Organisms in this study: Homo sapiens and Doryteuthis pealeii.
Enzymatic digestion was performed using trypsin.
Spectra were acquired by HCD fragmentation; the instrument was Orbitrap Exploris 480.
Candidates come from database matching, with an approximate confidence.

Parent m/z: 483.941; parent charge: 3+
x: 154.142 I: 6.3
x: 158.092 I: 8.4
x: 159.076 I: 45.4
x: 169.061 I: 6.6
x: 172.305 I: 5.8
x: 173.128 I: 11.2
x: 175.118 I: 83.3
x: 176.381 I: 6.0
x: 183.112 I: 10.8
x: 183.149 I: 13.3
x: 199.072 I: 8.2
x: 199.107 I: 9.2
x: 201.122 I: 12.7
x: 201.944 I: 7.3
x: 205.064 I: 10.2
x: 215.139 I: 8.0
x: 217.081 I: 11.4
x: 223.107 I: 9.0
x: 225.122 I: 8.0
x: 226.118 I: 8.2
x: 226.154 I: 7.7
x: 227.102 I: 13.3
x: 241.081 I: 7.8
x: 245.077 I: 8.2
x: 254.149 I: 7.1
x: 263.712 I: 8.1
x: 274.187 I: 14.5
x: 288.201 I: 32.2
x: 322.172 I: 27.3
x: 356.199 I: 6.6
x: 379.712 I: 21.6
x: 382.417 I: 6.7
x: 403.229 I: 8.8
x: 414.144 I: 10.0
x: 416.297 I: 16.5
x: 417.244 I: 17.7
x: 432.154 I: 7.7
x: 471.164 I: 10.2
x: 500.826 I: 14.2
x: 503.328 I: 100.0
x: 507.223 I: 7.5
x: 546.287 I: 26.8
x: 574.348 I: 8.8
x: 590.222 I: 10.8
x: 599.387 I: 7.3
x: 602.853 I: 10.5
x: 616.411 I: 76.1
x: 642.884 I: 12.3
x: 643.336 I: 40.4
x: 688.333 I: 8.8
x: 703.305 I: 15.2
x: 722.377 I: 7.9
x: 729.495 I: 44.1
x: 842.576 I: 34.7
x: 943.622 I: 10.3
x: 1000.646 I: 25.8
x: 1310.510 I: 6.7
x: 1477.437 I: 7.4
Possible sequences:
1) TGSGM[+15.9949]GTLLISKIR [0.50]
2) TGSGM[+15.9949]GTLLLSKIR [0.50]
Neutral mass: 1448.801 Da
Identified fragments under the best match:
158.092 y(1)-NH3
159.076 b(2)
173.128 internal-IS-CO
175.118 y(1)
183.112 internal-IS-H2O
201.122 internal-IS
205.064 internal-GM[+15.9949]
215.139 internal-TL
288.201 y(2)
416.297 y(3)
432.154 b(5)-H2O
500.826 y(9) 2+
503.328 y(4)
574.348 y(10) 2+
590.222 b(7)-H2O
599.387 y(5)-NH3
602.853 y(11) 2+
616.411 y(5)
703.305 b(8)-H2O
729.495 y(6)
842.576 y(7)
943.622 y(8)
1000.646 y(9)